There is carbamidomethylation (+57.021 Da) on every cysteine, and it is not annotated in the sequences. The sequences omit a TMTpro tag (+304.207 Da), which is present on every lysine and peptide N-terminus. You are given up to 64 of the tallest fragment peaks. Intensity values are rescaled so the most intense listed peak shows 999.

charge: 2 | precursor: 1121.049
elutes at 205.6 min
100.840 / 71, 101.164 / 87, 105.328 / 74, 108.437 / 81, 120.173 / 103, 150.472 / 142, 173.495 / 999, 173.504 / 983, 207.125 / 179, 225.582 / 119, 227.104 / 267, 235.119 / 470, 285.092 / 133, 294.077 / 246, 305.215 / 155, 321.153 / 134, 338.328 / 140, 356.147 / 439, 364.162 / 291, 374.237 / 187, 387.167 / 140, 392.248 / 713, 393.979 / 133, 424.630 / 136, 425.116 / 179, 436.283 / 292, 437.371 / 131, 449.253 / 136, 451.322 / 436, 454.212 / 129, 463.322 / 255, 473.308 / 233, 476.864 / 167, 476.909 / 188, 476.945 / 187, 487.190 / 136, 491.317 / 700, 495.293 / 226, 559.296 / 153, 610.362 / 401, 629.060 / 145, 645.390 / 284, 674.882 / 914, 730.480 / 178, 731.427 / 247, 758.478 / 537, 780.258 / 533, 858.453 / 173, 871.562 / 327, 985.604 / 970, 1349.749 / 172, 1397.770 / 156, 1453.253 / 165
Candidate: SVPGILNPHEIPEEMCD
Est. probability: 99%
Theoretical neutral mass: 2240.0778 Da | Bond coverage: 11 of 16 | Species: Mus musculus | Cleavage: one end was not made by the enzyme
Fragment annotation:
mz,ion
294.077,y2
425.116,y3
780.258,y6
392.248,b1
491.317,b2
645.390,b4
758.478,b5
871.562,b6
985.604,b7
610.362,b9++
674.882,b10++
731.427,b11++
473.308,b2-H2O
463.322,a2
730.480,a5
207.125,PH-CO internal
227.104,PE internal
235.119,PH internal
356.147,PEE internal
364.162,PHE internal
487.190,PEEM internal
495.293,PGILN internal
305.215,whole tag

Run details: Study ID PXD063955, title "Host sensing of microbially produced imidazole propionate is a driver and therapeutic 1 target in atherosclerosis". The biological source of the sample is Mus musculus. Proteins were subjected to digestion with trypsin. MS/MS on Orbitrap Fusion, fragmentation by HCD.